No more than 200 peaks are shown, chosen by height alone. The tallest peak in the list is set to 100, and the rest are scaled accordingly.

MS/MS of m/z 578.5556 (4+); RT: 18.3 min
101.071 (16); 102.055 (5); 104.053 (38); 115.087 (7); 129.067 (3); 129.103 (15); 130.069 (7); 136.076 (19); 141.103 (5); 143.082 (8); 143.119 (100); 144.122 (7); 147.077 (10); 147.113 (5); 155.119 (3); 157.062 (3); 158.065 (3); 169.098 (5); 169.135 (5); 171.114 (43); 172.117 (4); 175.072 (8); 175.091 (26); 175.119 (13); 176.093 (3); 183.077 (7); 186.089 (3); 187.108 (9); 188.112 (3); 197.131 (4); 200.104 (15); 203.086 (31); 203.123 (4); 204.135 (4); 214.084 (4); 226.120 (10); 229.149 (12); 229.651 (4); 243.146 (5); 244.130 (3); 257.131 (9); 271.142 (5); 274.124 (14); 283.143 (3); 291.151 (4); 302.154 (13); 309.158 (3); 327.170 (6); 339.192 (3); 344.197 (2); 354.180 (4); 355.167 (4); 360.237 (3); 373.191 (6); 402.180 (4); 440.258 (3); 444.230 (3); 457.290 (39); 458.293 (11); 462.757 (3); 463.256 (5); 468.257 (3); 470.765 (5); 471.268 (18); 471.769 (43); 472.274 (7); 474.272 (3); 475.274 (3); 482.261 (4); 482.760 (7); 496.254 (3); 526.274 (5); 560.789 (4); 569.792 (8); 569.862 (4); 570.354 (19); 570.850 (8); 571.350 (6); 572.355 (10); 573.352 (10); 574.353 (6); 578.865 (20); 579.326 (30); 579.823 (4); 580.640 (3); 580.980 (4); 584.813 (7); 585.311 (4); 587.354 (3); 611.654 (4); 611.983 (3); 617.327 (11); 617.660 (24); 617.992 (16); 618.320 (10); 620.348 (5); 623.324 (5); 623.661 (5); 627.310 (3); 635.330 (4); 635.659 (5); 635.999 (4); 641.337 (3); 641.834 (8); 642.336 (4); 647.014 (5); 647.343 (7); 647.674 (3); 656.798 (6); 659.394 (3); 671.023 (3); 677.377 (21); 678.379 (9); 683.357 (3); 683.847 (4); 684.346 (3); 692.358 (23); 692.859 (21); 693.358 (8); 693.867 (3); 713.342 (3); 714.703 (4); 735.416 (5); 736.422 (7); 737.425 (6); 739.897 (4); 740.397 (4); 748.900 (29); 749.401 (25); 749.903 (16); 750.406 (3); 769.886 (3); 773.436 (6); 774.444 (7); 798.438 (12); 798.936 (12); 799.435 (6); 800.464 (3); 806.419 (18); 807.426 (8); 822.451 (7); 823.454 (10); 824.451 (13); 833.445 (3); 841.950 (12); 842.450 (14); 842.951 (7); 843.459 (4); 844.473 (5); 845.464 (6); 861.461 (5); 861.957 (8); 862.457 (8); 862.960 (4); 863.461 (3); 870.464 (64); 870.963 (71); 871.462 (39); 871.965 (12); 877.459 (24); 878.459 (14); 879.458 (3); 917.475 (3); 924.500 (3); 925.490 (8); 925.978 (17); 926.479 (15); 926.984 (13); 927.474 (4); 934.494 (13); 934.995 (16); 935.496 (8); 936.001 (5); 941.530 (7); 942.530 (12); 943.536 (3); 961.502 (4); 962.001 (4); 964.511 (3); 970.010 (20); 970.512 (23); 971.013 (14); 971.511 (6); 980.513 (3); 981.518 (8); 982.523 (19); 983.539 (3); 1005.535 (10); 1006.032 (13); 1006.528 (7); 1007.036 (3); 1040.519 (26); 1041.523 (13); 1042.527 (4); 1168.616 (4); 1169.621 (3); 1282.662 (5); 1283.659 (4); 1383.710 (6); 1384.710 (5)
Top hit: AVMAAQGSVLTNKYAEGYPGKR
Probability correct: 99%
Modifications: none; Elemental formula: C101H163N29O31S; Share of listed intensity explained: 69%; Bond coverage: 19 of 21; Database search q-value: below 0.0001; Source protein: Serine hydroxymethyltransferase (glyA, A0A8S0W6D0); Position in protein: 42-63; Neutral mass: 2310.193 Da
Peak identities:
y(1) 175.119
y(3) 360.237
y(4) 457.290
y(4)++ 229.149
y(5) 620.348
y(6) 677.377
y(6)++ 339.192
y(7) 806.419
y(8) 877.459
y(9) 1040.519
y(10) 1168.616
y(10)++ 584.813
y(11) 1282.662
y(11)++ 641.834
y(12) 1383.710
y(12)++ 692.358
y(13)++ 748.900
y(14)++ 798.438
y(15)++ 841.950
y(16)++ 870.464
y(16)+++ 580.640
y(17)++ 934.494
y(17)+++ 623.324
y(18)++ 970.010
y(18)+++ 647.014
y(19)++ 1005.535
b(2) 171.114
b(3) 302.154
b(4) 373.191
b(5) 444.230
y(12)-H2O++ 683.357
y(12)-NH3++ 683.847
y(13)-H2O++ 739.897
y(15)-NH3++ 833.445
y(16)-H2O++ 861.461
y(16)-NH3++ 861.957
y(17)-H2O++ 925.490
y(17)-NH3++ 925.978
y(18)-NH3++ 961.502
a(2) 143.119
AA-CO internal 115.087
AA internal 143.082
SV-H2O internal 169.098
MA-CO internal 175.091
QG internal 186.089
SV internal 187.108
AQ internal 200.104
MA internal 203.086
GSV-H2O internal 226.120
NK internal 243.146
GSV internal 244.130
AAQ internal 271.142
MAA internal 274.124
TNK internal 344.197
MAAQ internal 402.180
immonium Q 101.071
immonium E 102.055
immonium M 104.053
immonium Y 136.076
a(2) isotope 144.122
b(2) isotope 172.117
MA-CO internal isotope 176.093
SV internal isotope 188.112
y(4)++ isotope 229.651
y(4) isotope 458.293
y(16)+++ isotope 580.980
y(10)++ isotope 585.311
y(17)+++ isotope 623.661
y(11)++ isotope 642.336
y(18)+++ isotope 647.343
y(18)+++ 2nd isotope 647.674
y(6) isotope 678.379
y(12)-NH3++ isotope 684.346
y(12)++ isotope 692.859
y(12)++ 2nd isotope 693.358
y(13)-H2O++ isotope 740.397
y(13)++ isotope 749.401
y(13)++ 2nd isotope 749.903
y(13)++ 3rd isotope 750.406
y(14)++ isotope 798.936
y(14)++ 2nd isotope 799.435
y(7) isotope 807.426
y(15)++ isotope 842.450
y(15)++ 2nd isotope 842.951
y(15)++ 3rd isotope 843.459
y(16)-NH3++ isotope 862.457
y(16)-NH3++ 2nd isotope 862.960
y(16)-NH3++ 3rd isotope 863.461
y(16)++ isotope 870.963
y(16)++ 2nd isotope 871.462
y(16)++ 3rd isotope 871.965
y(8) isotope 878.459
y(8) 2nd isotope 879.458
y(17)-NH3++ isotope 926.479
y(17)-NH3++ 2nd isotope 926.984
y(17)++ isotope 934.995
y(17)++ 2nd isotope 935.496
y(17)++ 3rd isotope 936.001
y(18)-NH3++ isotope 962.001
y(18)++ isotope 970.512
y(18)++ 2nd isotope 971.013
y(18)++ 3rd isotope 971.511
y(19)++ isotope 1006.032
y(19)++ 2nd isotope 1006.528
y(19)++ 3rd isotope 1007.036
y(9) isotope 1041.523
y(9) 2nd isotope 1042.527
y(10) isotope 1169.621
y(11) isotope 1283.659
y(12) isotope 1384.710

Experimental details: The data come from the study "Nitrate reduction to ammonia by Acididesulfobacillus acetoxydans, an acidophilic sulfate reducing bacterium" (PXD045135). The biological source of the sample is Acididesulfobacillus acetoxydans. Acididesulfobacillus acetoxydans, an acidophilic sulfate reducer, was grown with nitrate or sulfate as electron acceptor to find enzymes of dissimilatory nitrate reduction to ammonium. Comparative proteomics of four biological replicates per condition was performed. The proteins underwent trypsin digestion. Instrument: Orbitrap Exploris 480, HCD.